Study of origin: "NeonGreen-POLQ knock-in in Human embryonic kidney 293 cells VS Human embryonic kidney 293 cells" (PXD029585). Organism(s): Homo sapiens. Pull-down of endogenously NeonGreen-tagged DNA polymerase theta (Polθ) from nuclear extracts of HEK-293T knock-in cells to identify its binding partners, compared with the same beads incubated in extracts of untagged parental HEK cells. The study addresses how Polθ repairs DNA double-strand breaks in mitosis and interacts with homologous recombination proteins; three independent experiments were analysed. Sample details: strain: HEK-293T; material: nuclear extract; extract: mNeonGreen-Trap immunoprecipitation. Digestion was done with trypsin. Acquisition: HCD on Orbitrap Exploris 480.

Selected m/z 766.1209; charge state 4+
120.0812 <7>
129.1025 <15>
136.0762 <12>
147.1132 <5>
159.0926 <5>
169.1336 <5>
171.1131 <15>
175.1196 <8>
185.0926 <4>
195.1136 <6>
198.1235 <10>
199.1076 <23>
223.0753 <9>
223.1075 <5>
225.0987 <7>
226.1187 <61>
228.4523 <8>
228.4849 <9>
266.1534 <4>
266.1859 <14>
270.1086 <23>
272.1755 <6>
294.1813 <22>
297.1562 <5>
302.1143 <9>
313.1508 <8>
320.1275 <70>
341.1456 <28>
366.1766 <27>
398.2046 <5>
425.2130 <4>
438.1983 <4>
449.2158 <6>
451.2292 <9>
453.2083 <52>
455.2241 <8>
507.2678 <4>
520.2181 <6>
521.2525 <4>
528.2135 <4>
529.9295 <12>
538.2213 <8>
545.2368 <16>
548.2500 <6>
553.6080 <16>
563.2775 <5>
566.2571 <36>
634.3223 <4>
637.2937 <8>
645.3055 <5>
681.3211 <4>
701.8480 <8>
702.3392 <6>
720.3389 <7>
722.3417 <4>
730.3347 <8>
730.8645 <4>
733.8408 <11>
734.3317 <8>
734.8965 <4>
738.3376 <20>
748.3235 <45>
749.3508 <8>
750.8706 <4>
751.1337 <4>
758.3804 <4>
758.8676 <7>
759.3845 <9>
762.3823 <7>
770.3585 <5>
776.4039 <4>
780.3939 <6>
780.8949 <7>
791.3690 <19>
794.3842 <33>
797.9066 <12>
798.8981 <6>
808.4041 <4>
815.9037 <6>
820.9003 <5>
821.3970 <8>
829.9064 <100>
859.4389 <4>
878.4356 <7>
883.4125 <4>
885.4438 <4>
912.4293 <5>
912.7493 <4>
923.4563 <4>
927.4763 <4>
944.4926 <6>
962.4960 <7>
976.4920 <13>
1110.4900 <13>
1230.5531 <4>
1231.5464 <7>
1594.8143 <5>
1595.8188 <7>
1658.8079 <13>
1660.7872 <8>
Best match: TPAQLAGHM(ox)QTHLGGAAPPVPGDAPQPQPTC
Confidence in the match: 99%
Modified residues: oxidation on M9
Chemical formula: C131H205N39O42S2
Share of listed intensity explained: 48%
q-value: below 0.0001
Protein match: Isoform 2 of Myc-associated zinc finger protein (MAZ, P56270-2)
Residues: 463-493
Neutral mass: 3060.454 Da
Residues whose order the peaks leave open: T1-P2, A3-Q4, L5-H8, M9-H12, P19-V20, P21-A24, P25-Q26, P27-Q28, T30-C31
Peaks accounted for:
- 171.11: a2
- 199.11: b2
- 223.08: y2
- 270.11: internal-PGD
- 294.18: internal-PPV
- 297.16: internal-PAQ
- 302.11: y3-H2O
- 320.13: y3
- 341.15: internal-PGDA
- 398.20: b4
- 438.20: internal-PGDAP
- 451.23: internal-PQPQ
- 528.21: y5-NH3
- 529.93: b16(3+)
- 545.24: y5
- 553.61: b17(3+)
- 566.26: internal-PGDAPQ
- 645.31: b12(2+)
- 701.85: b13(2+)
- 758.87: b15(2+)
- 759.38: b8-NH3
- 770.36: y7
- 776.40: b8
- 794.38: b16(2+)
- 820.90: b17-H2O(2+)
- 821.40: b17-NH3(2+)
- 829.91: b17(2+)
- 859.44: b9-CH4SO
- 878.44: b18(2+)
- 976.49: b20(2+)
- 1110.49: y11
- 1594.81: b17-CH4SO
- 1595.82: b17-CH4SO+i
- 1658.81: b17